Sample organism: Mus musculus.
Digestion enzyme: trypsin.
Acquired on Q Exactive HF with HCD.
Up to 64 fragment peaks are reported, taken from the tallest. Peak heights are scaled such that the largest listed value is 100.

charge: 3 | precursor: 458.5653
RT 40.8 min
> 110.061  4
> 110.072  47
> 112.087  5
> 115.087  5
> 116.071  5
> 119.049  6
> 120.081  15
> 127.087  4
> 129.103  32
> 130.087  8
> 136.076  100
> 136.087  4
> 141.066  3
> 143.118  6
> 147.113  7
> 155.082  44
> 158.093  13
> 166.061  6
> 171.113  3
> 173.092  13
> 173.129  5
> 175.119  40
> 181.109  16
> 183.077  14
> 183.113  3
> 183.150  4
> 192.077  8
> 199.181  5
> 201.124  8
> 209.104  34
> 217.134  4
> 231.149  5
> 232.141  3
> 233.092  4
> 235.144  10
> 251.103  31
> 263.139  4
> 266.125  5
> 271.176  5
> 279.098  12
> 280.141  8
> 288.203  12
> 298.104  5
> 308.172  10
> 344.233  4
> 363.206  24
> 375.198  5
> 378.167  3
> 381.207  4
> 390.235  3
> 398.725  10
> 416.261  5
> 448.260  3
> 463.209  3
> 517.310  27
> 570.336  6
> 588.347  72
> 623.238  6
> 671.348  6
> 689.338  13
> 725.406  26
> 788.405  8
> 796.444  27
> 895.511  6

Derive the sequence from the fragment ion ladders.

Neutral precursor mass: 1372.674 Da, from m/z 458.5653 at charge 3+.

y ladder, read from the C-terminal end, beginning with water plus a proton (19.018):
y1 175.119: +156.101 = R
y2 288.203: +113.084 = L/I
y3 416.261: +128.058 = Q
y4 517.310: +101.049 = T
y5 588.347: +71.037 = A
y6 725.406: +137.059 = H
y7 796.444: +71.038 = A
y8 895.511: +99.067 = V
What is left from the last y ion to MH+: 478.17 = a gap of unknown composition

Together the steps give [478.17 Da]VAHATQLR, with each open stretch written as its mass. L stands for leucine or isoleucine, which have the same mass.

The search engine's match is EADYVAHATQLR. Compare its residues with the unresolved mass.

EADY weighs 478.170, for the gap of 478.17.
The peptide's calculated mass is 1372.674 Da.

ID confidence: almost certain, 99%
What each peak is:
imm(H): 110.072
imm(R-NH3): 112.087
imm(Y): 136.076
internal VA-CO: 143.118
y1-NH3: 158.093
internal VA: 171.113
a2: 173.092
y1: 175.119
internal AH-CO: 181.109
b2-H2O: 183.077
internal AH: 209.104
internal YV-CO: 235.144
internal DY-CO: 251.103
internal YV: 263.139
y2-NH3: 271.176
internal DY: 279.098
internal AHA: 280.141
y2: 288.203
b3-H2O: 298.104
internal VAH: 308.172
y6++: 363.206
internal DYV: 378.167
y7++: 398.725
y3: 416.261
y8++: 448.260
y4: 517.310
y5-H2O: 570.336
y5: 588.347
y6: 725.406
y7: 796.444
y8: 895.511